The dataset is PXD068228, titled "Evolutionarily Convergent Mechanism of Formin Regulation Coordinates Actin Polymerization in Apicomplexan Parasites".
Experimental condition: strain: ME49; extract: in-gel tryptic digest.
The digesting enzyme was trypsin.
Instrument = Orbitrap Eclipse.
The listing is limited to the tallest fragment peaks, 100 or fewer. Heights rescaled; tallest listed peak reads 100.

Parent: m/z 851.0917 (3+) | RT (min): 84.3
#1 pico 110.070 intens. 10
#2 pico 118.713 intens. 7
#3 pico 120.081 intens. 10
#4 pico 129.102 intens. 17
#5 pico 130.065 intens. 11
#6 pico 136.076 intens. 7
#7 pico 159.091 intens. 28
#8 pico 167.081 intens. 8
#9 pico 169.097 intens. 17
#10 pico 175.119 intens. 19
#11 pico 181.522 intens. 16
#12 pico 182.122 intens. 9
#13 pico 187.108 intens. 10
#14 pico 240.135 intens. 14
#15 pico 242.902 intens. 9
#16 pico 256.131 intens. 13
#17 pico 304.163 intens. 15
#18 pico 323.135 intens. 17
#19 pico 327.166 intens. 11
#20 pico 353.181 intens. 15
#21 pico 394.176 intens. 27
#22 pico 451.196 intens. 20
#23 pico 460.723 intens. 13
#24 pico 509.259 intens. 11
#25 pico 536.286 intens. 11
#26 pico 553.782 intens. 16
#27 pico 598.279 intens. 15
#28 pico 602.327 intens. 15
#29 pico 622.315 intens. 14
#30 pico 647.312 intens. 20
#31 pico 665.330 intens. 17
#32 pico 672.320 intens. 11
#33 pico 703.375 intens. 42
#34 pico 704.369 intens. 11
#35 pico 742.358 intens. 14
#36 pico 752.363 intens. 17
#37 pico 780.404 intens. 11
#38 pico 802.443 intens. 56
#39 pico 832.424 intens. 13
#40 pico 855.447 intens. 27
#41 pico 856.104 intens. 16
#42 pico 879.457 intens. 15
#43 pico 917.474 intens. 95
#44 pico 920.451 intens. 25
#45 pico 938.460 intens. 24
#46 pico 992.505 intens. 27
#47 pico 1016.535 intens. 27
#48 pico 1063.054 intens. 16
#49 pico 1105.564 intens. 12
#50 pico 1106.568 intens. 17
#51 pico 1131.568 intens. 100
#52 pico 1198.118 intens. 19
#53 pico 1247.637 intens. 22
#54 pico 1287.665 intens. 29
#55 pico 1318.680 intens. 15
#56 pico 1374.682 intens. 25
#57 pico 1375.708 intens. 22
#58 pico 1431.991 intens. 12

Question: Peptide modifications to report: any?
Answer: No, there is none to report.

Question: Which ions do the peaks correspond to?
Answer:
175.119,y1 +R
304.163,y2 +E
602.327,y5 +NAL
703.375,y6 +T
802.443,y7 +V
917.474,y8 +D
1016.535,y9 +V
1131.568,y10 +D
1287.665,y12 +GV
1374.682,y13 +S
665.330,b8
752.363,b9 +S
938.460,b11 +VS
1106.568,b13 +PA
323.135,b4-H2O
394.176,b5-H2O
451.196,b6-H2O
647.312,b8-H2O
920.451,b11-H2O
256.131,a3
169.097,internal PA
187.108,internal VS
240.135,internal PAA
327.166,internal SPAA

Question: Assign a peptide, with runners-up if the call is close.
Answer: EPGGAGPVSVSPAASGVDVDVTNALER
ID confidence: very high, 99%

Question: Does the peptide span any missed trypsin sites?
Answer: No missed cleavages.